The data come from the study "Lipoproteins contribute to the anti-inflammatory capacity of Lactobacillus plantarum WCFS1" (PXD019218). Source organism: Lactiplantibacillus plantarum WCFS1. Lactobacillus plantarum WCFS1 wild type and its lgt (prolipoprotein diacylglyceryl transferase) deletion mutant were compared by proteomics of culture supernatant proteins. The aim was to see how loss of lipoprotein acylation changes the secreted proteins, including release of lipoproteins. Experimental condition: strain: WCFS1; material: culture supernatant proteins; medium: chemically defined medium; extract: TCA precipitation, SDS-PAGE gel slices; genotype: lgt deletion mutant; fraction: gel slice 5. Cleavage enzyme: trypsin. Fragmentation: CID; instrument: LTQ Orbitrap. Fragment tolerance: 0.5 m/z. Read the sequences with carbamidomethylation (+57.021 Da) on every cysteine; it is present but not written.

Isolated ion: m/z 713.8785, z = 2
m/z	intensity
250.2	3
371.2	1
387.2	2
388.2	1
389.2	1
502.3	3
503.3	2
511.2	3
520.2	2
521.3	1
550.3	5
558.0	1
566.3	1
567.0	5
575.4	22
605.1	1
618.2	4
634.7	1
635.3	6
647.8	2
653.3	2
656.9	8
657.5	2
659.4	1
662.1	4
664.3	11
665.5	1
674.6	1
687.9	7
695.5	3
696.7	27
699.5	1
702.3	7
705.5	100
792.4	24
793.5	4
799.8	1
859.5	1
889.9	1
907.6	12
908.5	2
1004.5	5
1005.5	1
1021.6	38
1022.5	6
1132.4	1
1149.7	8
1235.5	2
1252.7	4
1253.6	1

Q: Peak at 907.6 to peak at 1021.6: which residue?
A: Spacing 114.0 -> asparagine (N), residue mass 114.0.

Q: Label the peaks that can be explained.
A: y4+ 550.3, y5+ +N 664.3, y6+ +K 792.4, y7+ +D 907.6, y8+ +N 1021.6, y8++ 511.2, y9+ +K 1149.7, y9++ 575.4, y10++ +Y 656.9, b5+ 635.3, b10+ 1252.7, y8-NH3+ 1004.5, b3-NH3+ 389.2, b4-H2O+ 502.3, b5-NH3+ 618.2, b7-H2O+ 859.5, b10-NH3+ 1235.5, a2+ 250.2, y5+ iso1 665.5, y6+ iso1 793.5, y7+ iso1 908.5, y8-NH3+ iso1 1005.5, b10+ iso1 1253.6

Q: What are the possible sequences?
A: NYKNDKNYLVR
Assignment confidence: very strong
Not ruled out: none

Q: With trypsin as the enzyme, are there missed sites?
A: The chain stayed uncut after K3 and K6, which makes 2.